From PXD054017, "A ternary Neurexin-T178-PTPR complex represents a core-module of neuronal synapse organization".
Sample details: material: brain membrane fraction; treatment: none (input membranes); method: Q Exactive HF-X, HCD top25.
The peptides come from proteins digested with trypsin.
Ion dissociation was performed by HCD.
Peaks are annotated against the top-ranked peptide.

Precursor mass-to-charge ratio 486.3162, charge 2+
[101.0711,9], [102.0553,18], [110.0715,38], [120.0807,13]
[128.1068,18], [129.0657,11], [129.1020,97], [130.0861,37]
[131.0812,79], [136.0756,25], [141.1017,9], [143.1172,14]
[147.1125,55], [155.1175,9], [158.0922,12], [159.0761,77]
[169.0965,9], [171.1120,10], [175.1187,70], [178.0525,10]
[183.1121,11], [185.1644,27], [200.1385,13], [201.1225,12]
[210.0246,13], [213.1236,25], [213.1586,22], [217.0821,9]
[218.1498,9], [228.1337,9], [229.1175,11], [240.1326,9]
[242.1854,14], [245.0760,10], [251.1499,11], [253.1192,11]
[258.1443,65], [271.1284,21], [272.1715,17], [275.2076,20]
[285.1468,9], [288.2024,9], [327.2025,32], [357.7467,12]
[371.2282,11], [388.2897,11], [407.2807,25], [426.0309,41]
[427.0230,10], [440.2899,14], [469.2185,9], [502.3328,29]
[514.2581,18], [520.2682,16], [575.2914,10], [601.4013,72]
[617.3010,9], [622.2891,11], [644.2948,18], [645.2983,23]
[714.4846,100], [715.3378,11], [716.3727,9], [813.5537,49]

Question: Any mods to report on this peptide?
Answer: No modification to report.

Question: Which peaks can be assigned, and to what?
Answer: y_1-H2O at 129.1020 | y_1-NH3 at 130.0861 | a_2 at 131.0812 | int. AV-CO at 143.1172 | y_1 at 147.1125 | b_2 at 159.0761 | int. AV at 171.1120 | int. VL-CO at 185.1644 | int. NL-CO at 200.1385 | int. VL at 213.1586 | int. NL at 228.1337 | b_3-H2O at 240.1326 | int. LK at 242.1854 | b_3 at 258.1443 | y_2 at 275.2076 | int. LVN at 327.2025 | y_6++ at 357.7467 | b_4 at 371.2282 | y_3 at 388.2897 | y_7++ at 407.2807 | int. LVNL at 440.2899 | y_4 at 502.3328 | y_5 at 601.4013 | y_6 at 714.4846 | y_7 at 813.5537

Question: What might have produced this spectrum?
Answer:
1) SAVLVNLKK [firm]

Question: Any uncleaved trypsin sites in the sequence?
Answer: Missed cleavage count: 1; located after K8.

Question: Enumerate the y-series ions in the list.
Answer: y1, y2, y3, y4, y5, y6 and y7.

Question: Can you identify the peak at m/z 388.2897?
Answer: m/z 388.2897 is identified as y_3, representing the last 3 residues (LKK), charge 1+.